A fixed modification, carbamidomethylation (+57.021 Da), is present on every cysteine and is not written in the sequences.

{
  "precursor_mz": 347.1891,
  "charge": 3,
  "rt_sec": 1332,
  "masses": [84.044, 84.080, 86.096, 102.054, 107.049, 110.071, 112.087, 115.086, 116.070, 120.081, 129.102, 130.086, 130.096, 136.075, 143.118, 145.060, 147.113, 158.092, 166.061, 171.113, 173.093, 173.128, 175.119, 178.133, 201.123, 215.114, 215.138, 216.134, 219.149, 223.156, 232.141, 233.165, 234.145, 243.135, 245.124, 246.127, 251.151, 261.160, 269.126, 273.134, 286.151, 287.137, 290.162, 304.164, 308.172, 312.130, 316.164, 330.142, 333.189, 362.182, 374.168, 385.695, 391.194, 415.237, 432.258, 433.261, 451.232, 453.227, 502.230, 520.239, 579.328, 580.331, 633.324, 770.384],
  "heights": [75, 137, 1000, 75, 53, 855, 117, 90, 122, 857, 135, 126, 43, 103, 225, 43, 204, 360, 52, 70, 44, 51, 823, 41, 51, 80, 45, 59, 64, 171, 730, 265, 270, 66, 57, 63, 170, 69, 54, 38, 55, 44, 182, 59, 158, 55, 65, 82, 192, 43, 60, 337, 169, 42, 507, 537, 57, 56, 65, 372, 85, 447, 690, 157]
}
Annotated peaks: y1 +R at 175.119; y2 +E at 304.164; y3 +S at 391.194; y4 +E at 520.239; y5 +L at 633.324; y6 +H at 770.384; y6++ at 385.695; y1-NH3 at 158.092; y2-H2O at 286.151; y2-NH3 at 287.137; y3-NH3 at 374.168; y4-H2O at 502.230; a2 at 129.102; internal GI-CO at 143.118; internal GI at 171.113; internal LE-CO at 215.138; internal IH-CO at 223.156; internal LE at 243.135; internal IH at 251.151; internal GIH at 308.172; imm(E-H2O) at 84.044; imm(L/I) at 86.096; imm(E) at 102.054; imm(H) at 110.071; imm(R-NH3) at 112.087
Hits: {"VGIHLESER": 0.99}
Mods: none
Formula: C44H74N14O15
Calculated mass: 1038.5458 Da
Error: -0.3 ppm
Protein match: DUF803 domain-containing protein (TGME49_312622, S8EUE6)
Position in protein: 174-182
Residues whose order the peaks leave open: V1-I3

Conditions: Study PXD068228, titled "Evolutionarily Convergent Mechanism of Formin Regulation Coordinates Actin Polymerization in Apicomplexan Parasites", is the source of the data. The sample comes from Toxoplasma gondii ME49. Conditions of this sample: strain: ME49; extract: in-gel tryptic digest. The digest was prepared with trypsin. The experiment used Orbitrap Eclipse as its mass spectrometer.